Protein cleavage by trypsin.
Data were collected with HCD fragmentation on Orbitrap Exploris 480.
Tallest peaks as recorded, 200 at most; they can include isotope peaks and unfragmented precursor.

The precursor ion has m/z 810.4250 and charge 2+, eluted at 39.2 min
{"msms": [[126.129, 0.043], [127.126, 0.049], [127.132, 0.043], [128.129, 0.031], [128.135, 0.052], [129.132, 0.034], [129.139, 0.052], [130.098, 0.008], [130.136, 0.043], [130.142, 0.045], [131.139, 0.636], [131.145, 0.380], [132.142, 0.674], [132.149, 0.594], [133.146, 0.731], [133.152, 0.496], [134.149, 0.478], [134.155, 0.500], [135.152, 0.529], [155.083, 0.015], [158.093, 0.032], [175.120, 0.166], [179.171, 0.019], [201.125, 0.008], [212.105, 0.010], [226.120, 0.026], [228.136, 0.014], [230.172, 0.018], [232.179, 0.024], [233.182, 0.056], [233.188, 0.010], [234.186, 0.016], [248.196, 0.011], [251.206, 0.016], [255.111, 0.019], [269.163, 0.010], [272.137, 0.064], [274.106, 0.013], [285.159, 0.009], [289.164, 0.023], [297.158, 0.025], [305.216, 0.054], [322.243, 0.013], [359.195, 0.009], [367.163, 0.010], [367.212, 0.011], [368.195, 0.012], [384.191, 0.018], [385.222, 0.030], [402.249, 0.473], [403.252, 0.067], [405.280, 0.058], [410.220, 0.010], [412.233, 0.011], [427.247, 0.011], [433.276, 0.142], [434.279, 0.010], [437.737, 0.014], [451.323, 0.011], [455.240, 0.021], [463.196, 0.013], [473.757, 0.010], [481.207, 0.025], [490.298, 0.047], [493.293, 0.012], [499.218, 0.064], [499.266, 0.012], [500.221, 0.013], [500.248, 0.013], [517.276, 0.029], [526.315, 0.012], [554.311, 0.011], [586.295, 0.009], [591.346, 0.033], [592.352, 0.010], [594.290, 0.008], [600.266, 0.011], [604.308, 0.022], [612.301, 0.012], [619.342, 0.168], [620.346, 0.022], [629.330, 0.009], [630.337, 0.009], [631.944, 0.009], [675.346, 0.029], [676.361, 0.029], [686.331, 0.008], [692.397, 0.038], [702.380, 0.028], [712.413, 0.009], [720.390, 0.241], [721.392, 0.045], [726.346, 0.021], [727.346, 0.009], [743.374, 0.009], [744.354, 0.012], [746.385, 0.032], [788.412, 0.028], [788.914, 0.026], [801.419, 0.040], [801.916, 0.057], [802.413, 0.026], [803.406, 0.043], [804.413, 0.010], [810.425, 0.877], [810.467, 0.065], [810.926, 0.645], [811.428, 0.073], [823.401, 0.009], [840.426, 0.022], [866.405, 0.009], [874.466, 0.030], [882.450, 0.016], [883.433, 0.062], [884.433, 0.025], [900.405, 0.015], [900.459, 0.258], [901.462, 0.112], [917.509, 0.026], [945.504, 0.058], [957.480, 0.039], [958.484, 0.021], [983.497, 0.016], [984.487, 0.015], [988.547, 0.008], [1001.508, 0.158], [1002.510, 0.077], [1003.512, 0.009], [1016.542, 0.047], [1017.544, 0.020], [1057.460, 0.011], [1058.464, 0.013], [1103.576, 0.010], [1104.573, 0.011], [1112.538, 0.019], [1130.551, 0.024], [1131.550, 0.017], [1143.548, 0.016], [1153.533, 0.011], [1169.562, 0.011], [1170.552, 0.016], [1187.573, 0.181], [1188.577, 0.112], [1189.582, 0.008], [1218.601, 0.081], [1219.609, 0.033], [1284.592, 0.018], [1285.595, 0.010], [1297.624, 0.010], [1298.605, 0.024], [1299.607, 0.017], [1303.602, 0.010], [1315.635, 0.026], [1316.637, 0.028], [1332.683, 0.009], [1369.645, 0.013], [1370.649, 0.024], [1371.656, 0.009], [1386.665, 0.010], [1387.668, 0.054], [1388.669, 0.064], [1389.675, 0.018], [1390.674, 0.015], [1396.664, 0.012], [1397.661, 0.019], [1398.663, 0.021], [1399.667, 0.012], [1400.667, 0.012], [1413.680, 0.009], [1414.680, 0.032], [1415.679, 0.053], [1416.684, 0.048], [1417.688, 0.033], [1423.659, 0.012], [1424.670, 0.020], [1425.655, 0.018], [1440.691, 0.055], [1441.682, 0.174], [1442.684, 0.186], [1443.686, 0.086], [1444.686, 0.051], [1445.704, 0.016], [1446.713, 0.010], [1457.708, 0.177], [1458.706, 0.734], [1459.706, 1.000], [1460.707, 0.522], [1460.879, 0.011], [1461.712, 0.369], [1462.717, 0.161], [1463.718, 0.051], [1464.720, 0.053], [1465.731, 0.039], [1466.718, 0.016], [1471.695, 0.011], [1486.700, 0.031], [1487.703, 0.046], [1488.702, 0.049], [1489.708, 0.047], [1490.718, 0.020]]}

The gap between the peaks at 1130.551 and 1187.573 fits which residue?
They sit 57.022 apart, and that matches glycine (G) (residue mass 57.021).

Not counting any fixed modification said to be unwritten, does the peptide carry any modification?
Yes, the peptide has a TMTpro tag on the N-terminus.

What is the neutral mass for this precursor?
Mass (neutral) 1618.835 Da, computed as (m/z − 1.00728) × 2.

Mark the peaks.
| m/z | ion |
|---|---|
| 175.12 | y1 +R |
| 289.16 | y2 +N |
| 402.25 | y3 +L |
| 517.28 | y4 +D |
| 604.31 | y5 +S |
| 675.35 | y6 +A |
| 746.39 | y7 +A |
| 803.41 | y8 +G |
| 900.46 | y9 +P |
| 1001.51 | y10 +T |
| 1130.55 | y11 +E |
| 1187.57 | y12 +G |
| 594.29 | y12^2 |
| 433.28 | b1 +[TMTpro]-Q |
| 490.30 | b2 +G |
| 619.34 | b3 +E |
| 720.39 | b4 +T |
| 874.47 | b6 +PG |
| 945.50 | b7 +A |
| 1016.54 | b8 +A |
| 1103.58 | b9 +S |
| 1218.60 | b10 +D |
| 158.09 | y1-17 |
| 272.14 | y2-17 |
| 385.22 | y3-17 |
| 499.27 | y4-18 |
| 500.25 | y4-17 |
| 586.30 | y5-18 |
| 882.45 | y9-18 |
| 883.43 | y9-17 |
| 983.50 | y10-18 |
| 984.49 | y10-17 |
| 1112.54 | y11-18 |
| 1169.56 | y12-18 |
| 1170.55 | y12-17 |
| 702.38 | b4-18 |
| 405.28 | a1 |
| 591.35 | a3 |
| 692.40 | a4 |
| 917.51 | a7 |
| 988.55 | a8 |
| 801.42 | parent-18^2 |
| 801.92 | parent-17^2 |
| 810.43 | parent^2 |
| 155.08 | internal PG |
| 226.12 | internal PGA |
| 228.14 | internal LN |
| 274.11 | internal ASD |
| 297.16 | internal PGAA |
| 384.19 | internal PGAAS |
| 499.22 | internal PGAASD |
| 305.22 | tag ion |
| 126.13 | reporter |
| 127.13 | reporter |
| 127.13 | reporter |
| 128.13 | reporter |
| 128.14 | reporter |
| 129.13 | reporter |
| 129.14 | reporter |
| 130.14 | reporter |
| 130.14 | reporter |
| 131.14 | reporter |
| 131.15 | reporter |
| 132.14 | reporter |
| 132.15 | reporter |
| 133.15 | reporter |
| 133.15 | reporter |
| 134.15 | reporter |
| 134.16 | reporter |
| 135.15 | reporter |
| 403.25 | y3 13C |
| 434.28 | b1 13C |
| 500.22 | internal PGAASD 13C |
| 592.35 | a3 13C |
| 620.35 | b3 13C |
| 721.39 | b4 13C |
| 802.41 | parent-17^2 13C |
| 804.41 | y8 13C |
| 810.93 | parent^2 13C |
| 811.43 | parent^2 13C2 |
| 884.43 | y9-17 13C |
| 901.46 | y9 13C |
| 1002.51 | y10 13C |
| 1003.51 | y10 13C2 |
| 1017.54 | b8 13C |
| 1104.57 | b9 13C |
| 1131.55 | y11 13C |
| 1188.58 | y12 13C |
| 1189.58 | y12 13C2 |
| 1219.61 | b10 13C |

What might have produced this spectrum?
[TMTpro]-QGETPGAASDLNR
Confidence: confident, 99%
Other possibilities: nothing close

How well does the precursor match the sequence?
The theoretical value, m/z 810.4191, yields a relative error of +7.3 ppm.

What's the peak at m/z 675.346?
That peak, m/z 675.346, is y6: the last 6 residues (ASDLNR), charge 1+.

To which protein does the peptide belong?
Laminin subunit alpha-1 (Lama1, P19137), residues 2423 to 2435.